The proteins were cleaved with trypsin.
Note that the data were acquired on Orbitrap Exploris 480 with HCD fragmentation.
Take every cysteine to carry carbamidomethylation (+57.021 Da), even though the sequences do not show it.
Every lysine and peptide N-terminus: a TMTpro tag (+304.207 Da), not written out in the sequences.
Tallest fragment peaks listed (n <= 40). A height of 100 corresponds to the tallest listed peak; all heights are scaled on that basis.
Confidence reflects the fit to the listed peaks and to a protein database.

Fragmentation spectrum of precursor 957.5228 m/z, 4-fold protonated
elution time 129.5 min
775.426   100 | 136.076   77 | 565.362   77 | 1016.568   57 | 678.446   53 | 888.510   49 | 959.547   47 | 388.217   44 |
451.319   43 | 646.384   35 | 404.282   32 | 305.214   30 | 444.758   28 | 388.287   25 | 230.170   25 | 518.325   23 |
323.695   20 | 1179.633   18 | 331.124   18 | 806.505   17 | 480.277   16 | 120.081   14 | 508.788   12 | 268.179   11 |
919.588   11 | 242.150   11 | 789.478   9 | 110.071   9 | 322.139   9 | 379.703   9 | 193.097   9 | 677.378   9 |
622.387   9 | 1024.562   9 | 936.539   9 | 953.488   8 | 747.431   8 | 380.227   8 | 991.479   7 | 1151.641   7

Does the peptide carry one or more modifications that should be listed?
None to report.

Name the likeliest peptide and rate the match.
  VNQELAGYTGGDVSFIKEDFELQLNK (prob. 99%)

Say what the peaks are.
451.32 is y1 +K, 565.36 is y2 +N, 678.45 is y3 +L, 806.51 is y4 +Q, 919.59 is y5 +L, 936.54 is y10++, 404.28 is b1 +V, 518.33 is b2 +N, 646.38 is b3 +Q, 775.43 is b4 +E, 888.51 is b5 +L, 959.55 is b6 +A, 1016.57 is b7 +G, 1179.63 is b8 +Y, 789.48 is y4-NH3, 747.43 is a4, 1151.64 is a8, 242.15 is int(LQ), 322.14 is int(GYT), 331.12 is int(TGGD), 677.38 is int(KED), 120.08 is imm F, 136.08 is imm Y, 305.21 is cleaved tag